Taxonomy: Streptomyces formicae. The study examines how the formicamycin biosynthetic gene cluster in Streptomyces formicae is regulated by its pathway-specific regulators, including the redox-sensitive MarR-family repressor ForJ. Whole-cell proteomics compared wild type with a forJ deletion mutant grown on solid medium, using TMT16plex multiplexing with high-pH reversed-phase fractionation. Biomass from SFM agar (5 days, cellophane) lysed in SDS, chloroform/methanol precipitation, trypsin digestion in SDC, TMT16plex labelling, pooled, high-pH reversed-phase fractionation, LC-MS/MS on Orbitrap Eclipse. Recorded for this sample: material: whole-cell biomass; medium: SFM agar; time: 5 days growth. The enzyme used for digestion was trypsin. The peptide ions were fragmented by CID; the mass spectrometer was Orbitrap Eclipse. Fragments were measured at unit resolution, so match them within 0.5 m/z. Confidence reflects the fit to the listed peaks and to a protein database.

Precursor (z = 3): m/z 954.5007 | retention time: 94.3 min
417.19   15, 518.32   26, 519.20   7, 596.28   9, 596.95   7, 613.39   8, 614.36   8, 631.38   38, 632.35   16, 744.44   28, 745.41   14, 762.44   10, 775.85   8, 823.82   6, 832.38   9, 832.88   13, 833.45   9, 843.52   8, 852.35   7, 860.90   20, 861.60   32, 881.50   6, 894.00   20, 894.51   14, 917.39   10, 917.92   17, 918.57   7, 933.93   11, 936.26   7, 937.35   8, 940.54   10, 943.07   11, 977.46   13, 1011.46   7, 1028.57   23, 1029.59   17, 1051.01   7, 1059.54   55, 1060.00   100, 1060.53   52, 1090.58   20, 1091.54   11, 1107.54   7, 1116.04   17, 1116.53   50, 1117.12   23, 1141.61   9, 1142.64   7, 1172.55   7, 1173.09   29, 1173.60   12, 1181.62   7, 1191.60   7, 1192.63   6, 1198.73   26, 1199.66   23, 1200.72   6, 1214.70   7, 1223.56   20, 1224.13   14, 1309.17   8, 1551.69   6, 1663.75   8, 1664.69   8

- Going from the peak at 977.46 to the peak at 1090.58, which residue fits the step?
  The match is leucine or isoleucine (L/I): gap 113.12, residue mass 113.08.

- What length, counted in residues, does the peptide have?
  25 residues long.

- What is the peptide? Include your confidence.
  (tmtpro)-EAADASQLTDEDIGLANVILTNGAR
ID confidence: high, 99%
Close rivals: nothing close

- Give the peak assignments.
  1060.00 → b18 2+
1116.53 → b19 2+
631.38 → y6
1173.09 → b20 2+
744.44 → y7
518.32 → y5
1198.73 → y12
1028.57 → y10
1199.66 → y12 13C
860.90 → b14 2+
1223.56 → b21 2+
1090.58 → b8
1029.59 → y10 13C
917.92 → b15 2+
632.35 → y6 13C
417.19 → y4
745.41 → y7 13C
832.88 → b13 2+
977.46 → b7
1173.60 → b9-H2O
1091.54 → b8 13C
943.07 → y18 2+
940.54 → y9-NH3
762.44 → b5
1141.61 → y11
596.28 → b9 2+
775.85 → b12 2+
1664.69 → b13 13C
1663.75 → b13
843.52 → y8
613.39 → y6-H2O
519.20 → y5 13C
1191.60 → b9
1181.62 → y12-NH3
1142.64 → y11 13C
1192.63 → b9 13C

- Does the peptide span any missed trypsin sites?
  No missed cleavages.